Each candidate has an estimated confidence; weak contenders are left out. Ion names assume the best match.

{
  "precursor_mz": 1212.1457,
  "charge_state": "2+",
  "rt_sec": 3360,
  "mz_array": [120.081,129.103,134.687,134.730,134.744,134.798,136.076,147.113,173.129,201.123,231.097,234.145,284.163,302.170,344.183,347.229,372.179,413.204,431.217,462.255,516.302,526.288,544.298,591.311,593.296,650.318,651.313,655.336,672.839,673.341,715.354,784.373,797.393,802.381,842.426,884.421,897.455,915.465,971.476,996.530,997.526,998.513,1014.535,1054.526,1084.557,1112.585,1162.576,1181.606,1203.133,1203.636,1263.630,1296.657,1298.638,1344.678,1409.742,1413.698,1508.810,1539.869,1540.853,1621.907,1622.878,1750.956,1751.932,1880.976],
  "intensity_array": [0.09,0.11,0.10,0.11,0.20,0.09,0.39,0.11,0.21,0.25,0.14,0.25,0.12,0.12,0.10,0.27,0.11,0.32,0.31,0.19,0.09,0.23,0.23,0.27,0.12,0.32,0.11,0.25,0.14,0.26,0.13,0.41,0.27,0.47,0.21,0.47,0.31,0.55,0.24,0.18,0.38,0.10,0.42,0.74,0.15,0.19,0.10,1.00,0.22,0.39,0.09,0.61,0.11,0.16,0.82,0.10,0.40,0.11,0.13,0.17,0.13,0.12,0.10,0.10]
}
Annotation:
mz,ion
1409.74,y13
1054.53,y10
1296.66,y12
915.47,b8
884.42,y8
802.38,b7
1014.54,b9
784.37,b7-H2O
1508.81,y14
1203.64,parent-NH3++
650.32,y6
413.20,b4-H2O
431.22,b4
897.46,b8-H2O
797.39,y7
347.23,y3
673.34,b6
201.12,b2
234.15,y2
655.34,b6-H2O
526.29,b5-H2O
544.30,b5
1203.13,parent-H2O++
173.13,a2
462.26,y4
996.53,b9-H2O
1621.91,y15
231.10,internal-TE
302.17,b3
593.30,y5
1750.96,y16
284.16,b3-H2O
129.10,y1-H2O
1539.87,b14
372.18,internal-ELE
147.11,y1
344.18,internal-LTE
120.08,imm F
516.30,a5
Candidate peptides:
  SLTELEELVINKGLSFGMDLSK 99%
Molecular formula: C107H179N25O36S
Calculated mass: 2422.2665 Da
Error: +4.3 ppm
Matched intensity: 69%
Cleavages seen: 18 of 21
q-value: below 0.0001
Measured neutral mass: 2422.277 Da

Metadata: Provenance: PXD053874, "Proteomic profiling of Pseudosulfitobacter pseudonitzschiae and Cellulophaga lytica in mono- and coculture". Species listed for the study: Cellulophaga lytica and Pseudosulfitobacter pseudonitzschiae. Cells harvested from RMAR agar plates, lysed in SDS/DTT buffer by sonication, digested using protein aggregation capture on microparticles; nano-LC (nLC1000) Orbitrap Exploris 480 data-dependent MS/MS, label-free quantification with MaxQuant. Experimental condition: material: cells from agar colonies; medium: RMAR agar (1.2% agar). Enzymatic digestion was performed using trypsin. Instrument: Orbitrap Exploris 480, HCD.